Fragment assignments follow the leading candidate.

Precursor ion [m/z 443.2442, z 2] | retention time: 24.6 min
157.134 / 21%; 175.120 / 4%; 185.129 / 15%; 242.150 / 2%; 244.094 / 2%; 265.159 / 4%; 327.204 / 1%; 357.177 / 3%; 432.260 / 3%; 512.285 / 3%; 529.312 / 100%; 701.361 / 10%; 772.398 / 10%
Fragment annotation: y5 at 529.31, a2 at 157.13, b2 at 185.13, y8 at 772.40, y7 at 701.36, y1 at 175.12, y5^2+ at 265.16, y5-17 at 512.29, y4 at 432.26, b4 at 357.18, internal-AGD at 244.09, b3 at 242.15
Candidate: IAGDPGSIR - 99%
Modifications: none
Elemental formula: C37H64N12O13
Error: +2.6 ppm
Share of listed intensity explained: 99%
Backbone bonds with an ion: 6 of 8

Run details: The sample was obtained from Homo sapiens. The fragments were produced by HCD.